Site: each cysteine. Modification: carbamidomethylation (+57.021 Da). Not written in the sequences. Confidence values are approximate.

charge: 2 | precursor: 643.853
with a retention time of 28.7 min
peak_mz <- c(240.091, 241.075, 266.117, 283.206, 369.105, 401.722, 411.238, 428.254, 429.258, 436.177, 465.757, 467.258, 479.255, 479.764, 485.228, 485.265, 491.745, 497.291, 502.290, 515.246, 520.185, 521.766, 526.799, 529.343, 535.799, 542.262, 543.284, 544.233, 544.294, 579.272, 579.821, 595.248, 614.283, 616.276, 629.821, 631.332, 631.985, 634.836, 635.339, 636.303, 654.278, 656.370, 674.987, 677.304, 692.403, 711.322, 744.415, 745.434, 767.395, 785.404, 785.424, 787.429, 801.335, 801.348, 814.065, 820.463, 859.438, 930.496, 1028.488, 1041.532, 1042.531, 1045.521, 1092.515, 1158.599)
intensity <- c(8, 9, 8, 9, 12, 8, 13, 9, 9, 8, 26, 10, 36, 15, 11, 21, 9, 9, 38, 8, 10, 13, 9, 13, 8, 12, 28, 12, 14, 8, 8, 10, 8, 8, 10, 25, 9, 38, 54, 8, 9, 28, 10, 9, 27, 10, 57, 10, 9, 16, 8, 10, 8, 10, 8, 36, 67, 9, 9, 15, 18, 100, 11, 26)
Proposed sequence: KLWDLEQQVK
Probability correct: 0.99
Competing matches: none
Modifications: none | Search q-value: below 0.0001 | Neutral mass: 1285.691 Da | Residues the ladder does not order: V9-K10
What each peak is:
ion	m/z
y8+	1045.52
y7+	859.44
y6+	744.42
prec-NH3++	635.34
y4+	502.29
prec-H2O++	634.84
b4+	543.28
b5+	656.37
y9+	1158.60
y5+	631.33
y4-NH3+	485.27
b8+ iso1	1042.53
b8+	1041.53
b3-NH3+	411.24
WDLE internal	544.23
EQQV internal	485.23
y8-NH3+	1028.49
b3+	428.25
b6-H2O+	767.40
b6+	785.42

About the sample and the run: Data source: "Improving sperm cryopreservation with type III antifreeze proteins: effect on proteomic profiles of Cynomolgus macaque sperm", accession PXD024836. Experimental condition: organism: Macaca fascicularis; material: sperm. Enzyme used for proteolysis: trypsin. Note that the instrument was timsTOF Pro.